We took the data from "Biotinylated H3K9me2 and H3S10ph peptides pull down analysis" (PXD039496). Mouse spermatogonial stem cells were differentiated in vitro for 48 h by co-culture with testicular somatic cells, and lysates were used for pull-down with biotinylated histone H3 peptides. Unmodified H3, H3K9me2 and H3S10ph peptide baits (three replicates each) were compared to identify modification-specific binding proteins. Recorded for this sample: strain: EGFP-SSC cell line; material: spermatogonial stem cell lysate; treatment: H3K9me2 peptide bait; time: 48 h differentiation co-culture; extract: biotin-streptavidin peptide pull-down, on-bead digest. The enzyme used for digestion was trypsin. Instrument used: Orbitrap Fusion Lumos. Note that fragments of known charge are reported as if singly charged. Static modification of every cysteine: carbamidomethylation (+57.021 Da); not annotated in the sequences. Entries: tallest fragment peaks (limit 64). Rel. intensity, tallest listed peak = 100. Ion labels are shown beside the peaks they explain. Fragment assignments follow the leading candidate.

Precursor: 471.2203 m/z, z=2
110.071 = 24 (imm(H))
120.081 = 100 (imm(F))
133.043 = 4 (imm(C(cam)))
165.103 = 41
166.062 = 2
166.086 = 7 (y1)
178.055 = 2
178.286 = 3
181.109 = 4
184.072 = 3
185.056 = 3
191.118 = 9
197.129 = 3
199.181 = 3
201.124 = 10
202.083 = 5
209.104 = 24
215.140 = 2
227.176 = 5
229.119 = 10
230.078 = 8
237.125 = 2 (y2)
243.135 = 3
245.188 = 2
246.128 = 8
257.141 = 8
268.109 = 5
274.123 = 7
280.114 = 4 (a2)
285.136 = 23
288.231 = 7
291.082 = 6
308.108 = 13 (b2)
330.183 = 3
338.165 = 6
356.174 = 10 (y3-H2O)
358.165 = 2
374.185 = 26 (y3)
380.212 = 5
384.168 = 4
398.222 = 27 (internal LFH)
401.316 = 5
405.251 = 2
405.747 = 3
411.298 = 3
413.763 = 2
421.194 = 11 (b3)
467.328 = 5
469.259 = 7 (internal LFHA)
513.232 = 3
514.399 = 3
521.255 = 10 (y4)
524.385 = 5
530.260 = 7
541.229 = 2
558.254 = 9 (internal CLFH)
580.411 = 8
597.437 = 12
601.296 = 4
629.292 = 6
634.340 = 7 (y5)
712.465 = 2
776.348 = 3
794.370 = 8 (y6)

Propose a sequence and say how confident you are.
FCLFHAF
Confidence: 99%

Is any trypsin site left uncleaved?
None present.